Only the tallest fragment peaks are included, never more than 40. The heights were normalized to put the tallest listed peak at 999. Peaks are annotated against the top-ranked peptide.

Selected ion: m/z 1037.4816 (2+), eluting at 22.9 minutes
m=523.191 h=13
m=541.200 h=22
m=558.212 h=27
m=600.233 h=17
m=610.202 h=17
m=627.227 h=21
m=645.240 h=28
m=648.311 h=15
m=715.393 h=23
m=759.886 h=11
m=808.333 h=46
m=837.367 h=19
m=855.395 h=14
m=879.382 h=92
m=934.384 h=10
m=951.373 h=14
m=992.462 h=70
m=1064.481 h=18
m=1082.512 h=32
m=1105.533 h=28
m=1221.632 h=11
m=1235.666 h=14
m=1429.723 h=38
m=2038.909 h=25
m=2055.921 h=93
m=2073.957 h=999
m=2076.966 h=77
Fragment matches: 648.311 y5, 808.333 y6 +C[Carbamidomethyl], 879.382 y7 +A, 992.462 y8 +I, 1105.533 y9 +I, 1429.723 y12 +PLN, 558.212 b5, 645.240 b6 +S, 855.395 b8 +PL, 1082.512 b10 +NI, 627.227 b6-H2O, 837.367 b8-H2O, 1064.481 b10-H2O, 2073.957 precursor
Shortlist:
- EQGNESPLNIIAC[Carbamidomethyl]ENMVR, probability 90%
PTMs: carbamidomethylation on C13
Elemental formula: C84H140N26O31S2
Calculated monoisotopic mass: 2072.9619 Da
Precursor mass error: -6.4 ppm
Intensity explained: 81%
Neutral mass: 2072.949 Da
Residues the ladder does not order: E1-E5, P7-L8, E14-R18

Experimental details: Proteolysis was carried out with trypsin. Instrument used: timsTOF Pro.